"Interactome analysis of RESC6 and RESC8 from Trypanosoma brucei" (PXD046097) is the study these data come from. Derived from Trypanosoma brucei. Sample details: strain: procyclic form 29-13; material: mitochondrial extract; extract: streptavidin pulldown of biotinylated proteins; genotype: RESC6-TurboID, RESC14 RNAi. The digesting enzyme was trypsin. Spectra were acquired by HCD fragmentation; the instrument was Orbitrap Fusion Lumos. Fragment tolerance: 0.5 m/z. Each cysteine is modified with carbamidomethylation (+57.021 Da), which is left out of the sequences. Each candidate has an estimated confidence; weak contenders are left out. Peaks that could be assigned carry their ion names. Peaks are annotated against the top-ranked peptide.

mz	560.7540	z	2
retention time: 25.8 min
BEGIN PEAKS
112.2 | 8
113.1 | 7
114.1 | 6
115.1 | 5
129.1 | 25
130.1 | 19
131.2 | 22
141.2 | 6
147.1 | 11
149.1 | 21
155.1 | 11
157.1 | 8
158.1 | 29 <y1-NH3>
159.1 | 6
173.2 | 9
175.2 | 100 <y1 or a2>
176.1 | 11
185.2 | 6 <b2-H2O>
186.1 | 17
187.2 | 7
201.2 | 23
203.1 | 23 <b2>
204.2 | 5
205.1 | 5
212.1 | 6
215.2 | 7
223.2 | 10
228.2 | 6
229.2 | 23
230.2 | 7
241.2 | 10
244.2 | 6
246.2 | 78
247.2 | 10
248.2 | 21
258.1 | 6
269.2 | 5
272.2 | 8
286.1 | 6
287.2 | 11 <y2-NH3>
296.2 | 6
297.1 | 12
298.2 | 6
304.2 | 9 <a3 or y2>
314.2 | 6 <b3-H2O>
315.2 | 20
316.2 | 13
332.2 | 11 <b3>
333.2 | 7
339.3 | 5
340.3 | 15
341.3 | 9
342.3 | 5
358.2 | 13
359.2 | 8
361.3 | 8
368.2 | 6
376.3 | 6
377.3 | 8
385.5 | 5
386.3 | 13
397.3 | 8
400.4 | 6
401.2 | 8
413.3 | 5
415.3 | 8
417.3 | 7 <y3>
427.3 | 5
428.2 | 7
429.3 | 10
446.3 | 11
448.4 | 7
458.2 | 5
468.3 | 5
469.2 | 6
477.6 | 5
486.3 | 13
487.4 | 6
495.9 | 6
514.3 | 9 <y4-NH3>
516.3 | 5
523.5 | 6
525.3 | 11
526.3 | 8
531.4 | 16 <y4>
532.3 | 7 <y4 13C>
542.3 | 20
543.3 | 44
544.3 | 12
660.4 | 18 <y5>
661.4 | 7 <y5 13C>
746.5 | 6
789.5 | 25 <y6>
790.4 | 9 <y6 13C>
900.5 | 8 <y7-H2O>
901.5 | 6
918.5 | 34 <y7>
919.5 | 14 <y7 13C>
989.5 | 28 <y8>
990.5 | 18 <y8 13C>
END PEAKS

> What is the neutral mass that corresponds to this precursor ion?
That works out to 1119.493 Da: (m/z − 1.00728) × 2.

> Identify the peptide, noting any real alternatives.
MAEEENLER
Probability: 0.99
Close rivals: n/a

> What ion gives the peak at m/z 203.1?
You are looking at b2 at m/z 203.1, which corresponds to the first 2 residues (MA), charge 1+.

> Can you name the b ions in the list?
b2 and b3.

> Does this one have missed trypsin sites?
No missed cleavages.

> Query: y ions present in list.
y3, y4, y5, y6, y7 and y8.